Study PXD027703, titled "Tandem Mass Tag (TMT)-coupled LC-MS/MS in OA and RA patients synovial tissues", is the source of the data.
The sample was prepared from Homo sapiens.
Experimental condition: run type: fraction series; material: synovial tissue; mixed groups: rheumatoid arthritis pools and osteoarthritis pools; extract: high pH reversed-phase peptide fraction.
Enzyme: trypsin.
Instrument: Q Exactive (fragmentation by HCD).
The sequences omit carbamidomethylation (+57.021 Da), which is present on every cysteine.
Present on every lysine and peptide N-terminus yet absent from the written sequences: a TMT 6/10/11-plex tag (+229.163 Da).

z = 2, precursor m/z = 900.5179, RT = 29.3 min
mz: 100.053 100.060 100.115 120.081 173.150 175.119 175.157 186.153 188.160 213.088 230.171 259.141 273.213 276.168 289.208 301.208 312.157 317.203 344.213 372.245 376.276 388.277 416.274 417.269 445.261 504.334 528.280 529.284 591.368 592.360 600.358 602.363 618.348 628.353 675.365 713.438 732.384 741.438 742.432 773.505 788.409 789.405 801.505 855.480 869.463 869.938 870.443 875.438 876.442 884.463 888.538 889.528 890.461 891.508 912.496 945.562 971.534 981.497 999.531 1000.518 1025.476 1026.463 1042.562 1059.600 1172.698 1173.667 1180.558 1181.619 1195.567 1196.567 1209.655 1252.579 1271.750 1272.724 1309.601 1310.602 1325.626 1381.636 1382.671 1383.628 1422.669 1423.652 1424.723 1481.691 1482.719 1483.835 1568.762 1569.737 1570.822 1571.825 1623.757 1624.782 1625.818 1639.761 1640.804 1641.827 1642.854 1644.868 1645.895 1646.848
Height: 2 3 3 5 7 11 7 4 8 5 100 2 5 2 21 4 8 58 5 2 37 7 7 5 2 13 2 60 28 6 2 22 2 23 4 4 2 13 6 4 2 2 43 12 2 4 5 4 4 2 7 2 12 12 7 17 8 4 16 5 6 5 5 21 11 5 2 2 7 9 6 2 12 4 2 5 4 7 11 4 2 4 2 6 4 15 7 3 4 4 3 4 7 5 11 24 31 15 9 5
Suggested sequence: SPDVINGSPISQK - 99%
Modified residues: only the fixed ones
Chemical formula: C73[13C]8H136N18[15N]2O25
Precursor mass error: +1.0 ppm
Intensity explained: 57%
Bond coverage: 10 of 12
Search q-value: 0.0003
Source protein: Complement factor H (CFH, P08603)
Position in protein: 212-224
Protein's organism: Homo sapiens
Order not shown by the fragments: P2-D3, P9-I10
Fragment ions:
  213.088 internal PD
  230.171 intact tag
  289.208 a_1
  312.157 internal PDV
  317.203 b_1
  376.276 y_1
  504.334 y_2
  529.284 b_3
  591.368 y_3
  600.358 a_4
  628.353 b_4
  713.438 a_5
  741.438 b_5
  801.505 y_5
  855.480 b_6
  888.538 y_6
  891.508 precursor-H2O^2+
  912.496 b_7
  945.562 y_7
  971.534 a_8
  999.531 b_8
  1059.600 y_8
  1172.698 y_9
  1271.750 y_10
  1483.835 y_12